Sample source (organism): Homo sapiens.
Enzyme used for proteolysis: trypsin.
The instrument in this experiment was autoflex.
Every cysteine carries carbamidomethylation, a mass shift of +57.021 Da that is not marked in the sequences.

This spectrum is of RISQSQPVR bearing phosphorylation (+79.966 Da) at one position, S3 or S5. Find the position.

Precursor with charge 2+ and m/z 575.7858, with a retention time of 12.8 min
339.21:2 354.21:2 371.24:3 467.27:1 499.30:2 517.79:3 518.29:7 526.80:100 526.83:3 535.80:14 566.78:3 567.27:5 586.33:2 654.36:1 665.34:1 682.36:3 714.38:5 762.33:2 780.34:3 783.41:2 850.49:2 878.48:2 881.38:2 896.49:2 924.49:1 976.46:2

The modification must be on S3, not on S5, to fit y5 at 586.33 and y6 at 714.38. It sits on S3: RIS(+79.97)QSQPVR.

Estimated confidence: very strong
Matched peaks: 371.24 y3, 499.30 y4, 586.33 y5, 714.38 y6, 881.38 y7, 780.34 b6, 976.46 b8, 354.21 y3-NH3, 783.41 y7-H3PO4, 896.49 y8-H3PO4, 339.21 b3-H3PO4, 467.27 b4-H3PO4, 682.36 b6-H3PO4, 762.33 b6-H2O, 878.48 b8-H3PO4, 526.80 p-H3PO4++, 566.78 p-H2O++, 567.27 p-NH3++